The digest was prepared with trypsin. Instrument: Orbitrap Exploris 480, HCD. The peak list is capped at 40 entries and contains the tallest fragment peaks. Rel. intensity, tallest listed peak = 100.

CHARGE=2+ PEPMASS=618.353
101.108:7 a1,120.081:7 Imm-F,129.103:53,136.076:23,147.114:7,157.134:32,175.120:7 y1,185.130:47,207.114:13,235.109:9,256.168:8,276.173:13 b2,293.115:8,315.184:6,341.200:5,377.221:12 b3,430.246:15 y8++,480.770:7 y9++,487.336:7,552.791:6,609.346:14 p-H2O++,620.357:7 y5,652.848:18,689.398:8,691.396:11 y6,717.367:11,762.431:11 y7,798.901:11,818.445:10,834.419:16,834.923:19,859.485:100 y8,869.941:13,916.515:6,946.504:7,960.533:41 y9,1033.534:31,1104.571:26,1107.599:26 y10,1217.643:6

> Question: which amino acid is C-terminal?
Arginine, i.e. R.

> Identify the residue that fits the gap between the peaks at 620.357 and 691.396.
Between the peaks lies a gap of 71.039, matching alanine (A), for which the residue mass is 71.037.

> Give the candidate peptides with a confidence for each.
#1 KFTPAAANIFR (confident, 99%)
Probable co-eluting peptide: IAAYESLASQESDRLAK (3+), giving y1 (147.114); b2 (185.130); b3 (256.168); y4 (487.336); y6 (689.398); y7 (818.445); y8 (946.504); y9 (1033.534); y10 (1104.571)